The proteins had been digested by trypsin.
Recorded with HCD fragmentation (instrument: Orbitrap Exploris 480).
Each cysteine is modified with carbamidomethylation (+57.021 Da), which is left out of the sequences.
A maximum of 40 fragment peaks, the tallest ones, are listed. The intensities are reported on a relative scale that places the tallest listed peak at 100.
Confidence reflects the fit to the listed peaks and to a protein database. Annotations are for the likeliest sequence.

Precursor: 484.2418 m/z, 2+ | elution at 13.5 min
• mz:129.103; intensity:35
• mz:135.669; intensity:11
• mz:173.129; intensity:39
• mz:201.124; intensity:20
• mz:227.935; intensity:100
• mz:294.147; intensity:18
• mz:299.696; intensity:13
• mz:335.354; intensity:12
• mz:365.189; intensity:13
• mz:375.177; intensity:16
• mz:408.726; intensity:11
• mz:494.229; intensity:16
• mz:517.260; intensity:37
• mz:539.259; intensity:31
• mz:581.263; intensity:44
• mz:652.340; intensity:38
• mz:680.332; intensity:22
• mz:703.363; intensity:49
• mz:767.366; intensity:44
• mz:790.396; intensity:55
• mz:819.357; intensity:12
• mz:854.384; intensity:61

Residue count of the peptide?
A total of 9 residues.

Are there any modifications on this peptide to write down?
Yes, the peptide has oxidation on M8.

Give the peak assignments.
y2 294.147, y3 365.189, y4 494.229, y5 581.263, y6 680.332, y7 767.366, y8 854.384, b2 201.124, y1-H2O 129.103, y5-CH4SO 517.260, y7-CH4SO 703.363, y7-H2O++ 375.177, y8-CH4SO 790.396, a2 173.129

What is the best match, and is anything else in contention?
  ISSVSEAM[Oxidation]K - 99%